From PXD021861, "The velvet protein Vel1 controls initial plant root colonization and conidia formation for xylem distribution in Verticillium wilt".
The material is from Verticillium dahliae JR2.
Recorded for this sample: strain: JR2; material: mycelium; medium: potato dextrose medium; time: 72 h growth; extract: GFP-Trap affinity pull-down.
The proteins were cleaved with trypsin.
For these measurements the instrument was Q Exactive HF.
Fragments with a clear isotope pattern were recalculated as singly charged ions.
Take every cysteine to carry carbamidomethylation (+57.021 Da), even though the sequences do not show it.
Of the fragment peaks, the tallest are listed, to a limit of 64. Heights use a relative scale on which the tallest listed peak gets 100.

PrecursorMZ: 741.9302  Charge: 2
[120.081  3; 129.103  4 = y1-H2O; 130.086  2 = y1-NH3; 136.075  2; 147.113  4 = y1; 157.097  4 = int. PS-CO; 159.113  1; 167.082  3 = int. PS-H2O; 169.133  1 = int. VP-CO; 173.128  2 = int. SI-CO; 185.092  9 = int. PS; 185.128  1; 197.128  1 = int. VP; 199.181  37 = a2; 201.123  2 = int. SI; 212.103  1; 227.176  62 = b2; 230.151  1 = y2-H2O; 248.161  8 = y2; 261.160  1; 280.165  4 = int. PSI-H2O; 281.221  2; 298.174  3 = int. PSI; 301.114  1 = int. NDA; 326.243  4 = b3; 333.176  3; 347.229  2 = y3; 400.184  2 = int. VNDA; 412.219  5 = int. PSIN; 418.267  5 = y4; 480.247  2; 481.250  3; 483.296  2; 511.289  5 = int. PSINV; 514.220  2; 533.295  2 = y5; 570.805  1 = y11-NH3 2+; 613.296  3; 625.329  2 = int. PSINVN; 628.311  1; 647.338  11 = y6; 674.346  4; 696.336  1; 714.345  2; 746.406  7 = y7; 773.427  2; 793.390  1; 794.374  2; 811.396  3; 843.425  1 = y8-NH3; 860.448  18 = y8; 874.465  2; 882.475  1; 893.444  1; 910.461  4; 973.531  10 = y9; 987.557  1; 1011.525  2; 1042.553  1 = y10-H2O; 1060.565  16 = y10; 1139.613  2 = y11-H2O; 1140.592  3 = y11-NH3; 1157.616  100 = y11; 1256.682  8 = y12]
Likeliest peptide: LLVPSINVNDAVTK (99%)
Calculated monoisotopic mass: 1481.8453 Da | Explained intensity: 87% | Species: Verticillium dahliae | Precursor neutral mass: 1481.846 Da | Order taken from the database: none